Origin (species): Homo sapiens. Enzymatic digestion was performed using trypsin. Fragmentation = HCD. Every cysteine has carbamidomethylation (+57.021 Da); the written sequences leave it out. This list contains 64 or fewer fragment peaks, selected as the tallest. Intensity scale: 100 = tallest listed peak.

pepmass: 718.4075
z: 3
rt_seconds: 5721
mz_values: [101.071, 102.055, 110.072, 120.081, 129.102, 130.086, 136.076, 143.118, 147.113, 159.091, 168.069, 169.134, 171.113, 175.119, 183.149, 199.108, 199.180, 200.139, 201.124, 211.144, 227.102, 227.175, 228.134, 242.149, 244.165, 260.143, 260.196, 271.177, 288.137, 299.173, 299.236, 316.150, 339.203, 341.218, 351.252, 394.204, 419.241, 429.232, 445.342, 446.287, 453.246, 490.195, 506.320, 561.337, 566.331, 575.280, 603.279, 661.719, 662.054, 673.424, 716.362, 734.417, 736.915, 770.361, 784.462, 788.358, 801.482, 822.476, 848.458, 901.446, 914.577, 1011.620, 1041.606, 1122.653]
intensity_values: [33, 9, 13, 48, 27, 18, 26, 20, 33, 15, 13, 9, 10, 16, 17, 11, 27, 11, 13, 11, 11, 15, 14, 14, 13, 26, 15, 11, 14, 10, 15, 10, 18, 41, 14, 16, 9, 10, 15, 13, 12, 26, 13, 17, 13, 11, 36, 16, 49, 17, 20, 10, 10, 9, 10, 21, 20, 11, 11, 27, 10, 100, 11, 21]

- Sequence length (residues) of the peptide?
  20 amino acid residues.

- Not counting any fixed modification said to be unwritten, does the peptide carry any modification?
  Yes. Modification list: carbamylation on the N-terminus.

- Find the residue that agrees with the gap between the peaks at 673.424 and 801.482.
  The residue matching the gap of 128.058 is glutamine (Q), residue mass 128.059.

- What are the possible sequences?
  1) [+43.0058]-MISDLIAGGIQPLQNLSVLK (prob. 0.99)

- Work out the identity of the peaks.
  147.113 -> y1 | 260.196 -> y2 | 673.424 -> y6 | 801.482 -> y7 | 1011.620 -> y9 | 288.137 -> b2 | 490.195 -> b4 | 603.279 -> b5 | 716.362 -> b6 | 901.446 -> b9 | 129.102 -> y1-H2O | 130.086 -> y1-NH3 | 784.462 -> y7-NH3 | 1122.653 -> y10-NH3 | 561.337 -> y10-H2O^2+ | 260.143 -> a2 | 228.134 -> internal GGI | 242.149 -> internal IAG | 299.173 -> internal GIQ | 316.150 -> internal ISD | 339.203 -> internal IQP | 429.232 -> internal ISDL | 453.246 -> internal PLQN | 566.331 -> internal PLQNL | 101.071 -> immonium Q

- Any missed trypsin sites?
  No missed sites.

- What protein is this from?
  Maleylacetoacetate isomerase (GSTZ1, O43708), residues 101 to 120.

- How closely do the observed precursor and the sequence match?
  That is an error of +3.8 ppm, since the calculated m/z is 718.4048.